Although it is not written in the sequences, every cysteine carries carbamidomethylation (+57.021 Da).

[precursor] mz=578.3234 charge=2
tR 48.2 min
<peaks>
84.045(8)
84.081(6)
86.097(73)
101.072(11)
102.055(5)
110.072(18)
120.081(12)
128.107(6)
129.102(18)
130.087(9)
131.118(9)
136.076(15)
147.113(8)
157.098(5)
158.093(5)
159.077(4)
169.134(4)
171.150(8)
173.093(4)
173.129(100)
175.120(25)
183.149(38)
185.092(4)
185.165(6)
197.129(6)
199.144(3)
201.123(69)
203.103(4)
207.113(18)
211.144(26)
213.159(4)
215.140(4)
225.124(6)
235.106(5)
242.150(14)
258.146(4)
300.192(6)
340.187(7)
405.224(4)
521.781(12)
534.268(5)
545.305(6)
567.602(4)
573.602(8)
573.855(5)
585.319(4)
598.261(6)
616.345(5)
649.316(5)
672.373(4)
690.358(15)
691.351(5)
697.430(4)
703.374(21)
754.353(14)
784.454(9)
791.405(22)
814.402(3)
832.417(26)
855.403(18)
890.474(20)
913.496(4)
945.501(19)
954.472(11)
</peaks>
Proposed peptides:
  LPLESAGEALR 99%
Elemental formula: C50H86N14O17; Theoretical neutral mass: 1154.6295 Da; Mass error: +2.3 ppm; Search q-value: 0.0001
Interpreted peaks: {"y1": 175.120, "y5": 545.305, "y6": 616.345, "y7": 703.374, "y8": 832.417, "y9": 945.501, "y10^2": 521.781, "b2": 211.144, "y1-NH3": 158.093, "y8-H2O": 814.402, "a2": 183.149, "internal-PLE": 340.187, "imm E-H2O": 84.045, "imm L/I": 86.097, "imm E": 102.055}
Probable co-eluting peptide: TVVTGVEM(ox)FR, charge 2, m/z 577.80; its peaks: b2 201.123, b3 300.192, y6 754.353, y7 855.403, y8 954.472

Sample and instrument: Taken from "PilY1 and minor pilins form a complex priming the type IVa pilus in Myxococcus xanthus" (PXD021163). Material from Myxococcus xanthus DK 1622 was analysed. Conditions of this sample: strain: DK1622 derivative. Cleavage enzyme: trypsin. What were the spectra measured on? Q Exactive.